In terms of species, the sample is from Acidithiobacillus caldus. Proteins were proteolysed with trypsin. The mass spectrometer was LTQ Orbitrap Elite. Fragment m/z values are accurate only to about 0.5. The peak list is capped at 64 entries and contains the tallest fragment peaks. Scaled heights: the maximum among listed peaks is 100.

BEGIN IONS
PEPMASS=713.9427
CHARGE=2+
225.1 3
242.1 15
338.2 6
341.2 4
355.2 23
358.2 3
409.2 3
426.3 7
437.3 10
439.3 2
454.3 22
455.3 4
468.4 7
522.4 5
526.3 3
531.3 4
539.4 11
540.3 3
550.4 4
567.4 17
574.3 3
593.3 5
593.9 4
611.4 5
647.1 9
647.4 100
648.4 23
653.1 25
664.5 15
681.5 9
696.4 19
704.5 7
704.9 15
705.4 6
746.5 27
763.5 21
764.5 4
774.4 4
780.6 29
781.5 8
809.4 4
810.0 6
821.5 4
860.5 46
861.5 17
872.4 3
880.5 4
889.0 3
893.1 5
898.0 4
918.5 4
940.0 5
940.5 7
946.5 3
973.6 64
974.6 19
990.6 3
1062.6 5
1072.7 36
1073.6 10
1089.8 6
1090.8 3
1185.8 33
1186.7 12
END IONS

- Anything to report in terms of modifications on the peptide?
  No, none.

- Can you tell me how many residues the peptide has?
  The peptide is 12 residues long.

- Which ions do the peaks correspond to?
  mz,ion
225.1,b2-NH3
242.1,b2
355.2,b3
426.3,a4
437.3,y3 or b4-NH3
454.3,b4
455.3,b4 isotope
539.4,a5
567.4,b5
647.4,y5
648.4,y5 isotope
664.5,b6-NH3
681.5,b6
704.9,precursor-H2O++
746.5,y6
763.5,b7-NH3
764.5,b7-NH3 isotope
780.6,b7
781.5,b7 isotope
860.5,y7
861.5,y7 isotope
973.6,y8
974.6,y8 isotope
990.6,b9
1072.7,y9
1073.6,y9 isotope
1089.8,b10
1090.8,b10 isotope
1185.8,y10
1186.7,y10 isotope

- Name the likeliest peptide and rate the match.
  LQLVLNVPIVYR, probability 0.99

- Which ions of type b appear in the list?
  b2, b3, b4, b5, b6, b7, b9 and b10.

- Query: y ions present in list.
  y5, y6, y7, y8, y9 and y10.

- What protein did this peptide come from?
  Transporter (BAE27_08720, A0A1E7YM12), residues 112 to 123 (shared; other genes: 1).